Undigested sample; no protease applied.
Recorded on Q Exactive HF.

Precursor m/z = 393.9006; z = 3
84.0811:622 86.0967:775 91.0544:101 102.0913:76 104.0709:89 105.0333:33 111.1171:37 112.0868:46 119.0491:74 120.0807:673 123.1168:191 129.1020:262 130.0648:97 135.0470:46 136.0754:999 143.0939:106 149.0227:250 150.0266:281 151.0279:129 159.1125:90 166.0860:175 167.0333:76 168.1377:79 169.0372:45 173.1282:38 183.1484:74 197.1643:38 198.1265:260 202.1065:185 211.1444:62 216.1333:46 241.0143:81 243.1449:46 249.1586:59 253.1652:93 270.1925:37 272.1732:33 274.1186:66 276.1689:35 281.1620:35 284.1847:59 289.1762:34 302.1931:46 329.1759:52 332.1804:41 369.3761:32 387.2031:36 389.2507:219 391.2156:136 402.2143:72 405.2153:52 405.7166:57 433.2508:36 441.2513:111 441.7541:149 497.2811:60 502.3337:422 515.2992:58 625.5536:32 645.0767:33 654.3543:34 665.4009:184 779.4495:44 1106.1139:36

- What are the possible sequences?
  KSWLYLRTL - 99%

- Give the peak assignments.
  136.0754 -> Imm-Y; 86.0967 -> Imm-L/I; 84.0811 -> Imm-K-17; 502.3337 -> y4; 198.1265 -> b2-18; 389.2507 -> y3; 665.4009 -> y5; 402.2143 -> b3; 497.2811 -> b4-18; 515.2992 -> b4; 216.1333 -> b2; 112.0868 -> Imm-R-17; 433.2508 -> internal YLR; 387.2031 -> internal SWL

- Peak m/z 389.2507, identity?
  The identity of the m/z 389.2507 peak is y3: the last 3 residues (RTL), charge 1+.

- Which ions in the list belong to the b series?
  b2, b3 and b4.

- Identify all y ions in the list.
  y3, y4 and y5.